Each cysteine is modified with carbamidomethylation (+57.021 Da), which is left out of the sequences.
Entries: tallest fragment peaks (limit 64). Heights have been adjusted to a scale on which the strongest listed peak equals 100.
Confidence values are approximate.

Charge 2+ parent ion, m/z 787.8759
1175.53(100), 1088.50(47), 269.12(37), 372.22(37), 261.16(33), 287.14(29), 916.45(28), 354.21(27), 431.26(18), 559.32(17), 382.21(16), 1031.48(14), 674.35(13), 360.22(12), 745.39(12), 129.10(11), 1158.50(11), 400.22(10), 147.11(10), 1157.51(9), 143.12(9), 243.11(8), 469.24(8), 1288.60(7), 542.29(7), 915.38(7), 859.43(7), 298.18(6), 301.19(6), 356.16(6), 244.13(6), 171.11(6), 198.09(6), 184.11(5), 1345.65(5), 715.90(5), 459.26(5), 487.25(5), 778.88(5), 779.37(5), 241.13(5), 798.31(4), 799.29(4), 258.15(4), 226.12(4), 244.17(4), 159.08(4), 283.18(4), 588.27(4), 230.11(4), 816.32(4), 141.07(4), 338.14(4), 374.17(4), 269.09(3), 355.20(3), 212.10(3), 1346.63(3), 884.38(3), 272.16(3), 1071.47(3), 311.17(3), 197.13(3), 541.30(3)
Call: AGTGISGN[+0.9840]GNADQAVNK
Conf.: 0.99
Modified residues: deamidation on N8; Precursor mass error: +2.6 ppm; Intensity explained: 80%; Cleavages seen: 14 of 16; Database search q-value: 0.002; Organism: Vibrio cholerae; Measured neutral mass: 1573.737 Da; Order not fixed by the main ion series: A1-T3
Peaks accounted for: [(129.10, "y1-H2O"), (141.07, "int GT-H2O"), (143.12, "int GI-CO"), (147.11, "y1"), (159.08, "int GT"), (171.11, "int GI"), (212.10, "b3-H2O"), (230.11, "b3"), (243.11, "int GNA"), (244.13, "y2-NH3"), (258.15, "int GIS"), (261.16, "y2"), (269.12, "b4-H2O"), (272.16, "int TGI"), (287.14, "b4"), (360.22, "y3"), (372.22, "a5"), (382.21, "b5-H2O"), (400.22, "b5"), (431.26, "y4"), (459.26, "a6"), (469.24, "b6-H2O"), (487.25, "b6"), (542.29, "y5-NH3"), (559.32, "y5"), (588.27, "y12++"), (674.35, "y6"), (745.39, "y7"), (859.43, "y8"), (884.38, "b11-NH3"), (916.45, "y9"), (1031.48, "y10"), (1071.47, "y11-NH3"), (1088.50, "y11"), (1157.51, "y12-H2O"), (1158.50, "y12-NH3"), (1175.53, "y12"), (1288.60, "y13")]

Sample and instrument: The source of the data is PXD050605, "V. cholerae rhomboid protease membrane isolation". The sample under study is from Vibrio cholerae O1 biovar El Tor str. N16961. Cells lysed by French Press, membranes pelleted by ultracentrifugation, SDS-PAGE gel cut into 10 bands, in-gel trypsin digestion, nanoLC-MS/MS on Orbitrap Fusion Lumos, data-dependent acquisition. Recorded for this sample: strain: N16961; material: membrane fraction; fraction: gel band 10. Proteins were cut into peptides with trypsin. MS/MS acquired on Orbitrap Fusion Lumos.